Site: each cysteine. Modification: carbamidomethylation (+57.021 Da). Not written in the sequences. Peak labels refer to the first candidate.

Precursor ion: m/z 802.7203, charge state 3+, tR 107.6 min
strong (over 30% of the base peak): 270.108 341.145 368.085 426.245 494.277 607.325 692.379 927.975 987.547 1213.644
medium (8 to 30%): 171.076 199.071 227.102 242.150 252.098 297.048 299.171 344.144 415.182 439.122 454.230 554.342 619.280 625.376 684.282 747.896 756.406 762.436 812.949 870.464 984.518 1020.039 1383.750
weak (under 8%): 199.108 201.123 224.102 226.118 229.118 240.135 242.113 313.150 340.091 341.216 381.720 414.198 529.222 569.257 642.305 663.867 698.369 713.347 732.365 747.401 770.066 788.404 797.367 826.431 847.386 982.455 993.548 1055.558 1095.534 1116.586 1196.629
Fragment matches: 426.245 -> y4 | 554.342 -> y5 +K | 625.376 -> y6 +A | 762.436 -> y7 +H | 381.720 -> y7(2+) | 987.547 -> y9 +PQ | 494.277 -> y9(2+) | 1116.586 -> y10 +E | 1213.644 -> y11 +P | 607.325 -> y11(2+) | 663.867 -> y12(2+) +L | 1383.750 -> y13 +G | 692.379 -> y13(2+) | 756.406 -> y14(2+) +Q | 812.949 -> y15(2+) +L | 870.464 -> y16(2+) +D | 927.975 -> y17(2+) +D | 984.518 -> y18(2+) +L | 1020.039 -> y19(2+) +A | 1055.558 -> y20(2+) +A | 297.048 -> b2 +S(ph)E | 368.085 -> b3 +A | 439.122 -> b4 +A | 747.401 -> y14-H2O(2+) | 747.896 -> y14-NH3(2+) | 199.071 -> b2-H3PO4 | 270.108 -> b3-H3PO4 | 341.145 -> b4-H3PO4 | 454.230 -> b5-H3PO4 | 569.257 -> b6-H3PO4 | 684.282 -> b7-H3PO4 | 797.367 -> b8-H3PO4 | 982.455 -> b10-H3PO4 | 1095.534 -> b11-H3PO4 | 340.091 -> a3 | 770.066 -> p-H3PO4(3+) | 199.108 -> int PE-CO | 201.123 -> int LD-CO | 226.118 -> int PQ | 227.102 -> int PE | 229.118 -> int LD | 242.150 -> int LQ | 299.171 -> int LQG | 344.144 -> int LDD | 414.198 -> int DLQG | 415.182 -> int ALDD
Peptide: S(ph)EAALDDLQGLPEPQHAKPGPR (confidence 0.99)
PTMs: phosphorylation on S1 | Chemical formula: C100H161N30O37P | Calculated monoisotopic mass: 2405.1377 Da | Intensity explained: 89% | Cleavages seen: 16 of 21 | Observed mass: 2405.139 Da

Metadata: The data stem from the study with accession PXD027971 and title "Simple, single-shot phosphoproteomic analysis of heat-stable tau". The study's record names Macaca mulatta and Rattus norvegicus. Heat-stable (boiled, high salt, beta-mercaptoethanol) brain lysate; DTT or TCEP reduction, iodoacetamide alkylation, trypsin digestion, C18 desalting; total or TiO2-enriched phosphopeptides; nanoAcquity C18 140 min gradient, Q Exactive Plus, top-20 DDA HCD. Proteins were cut into peptides with trypsin.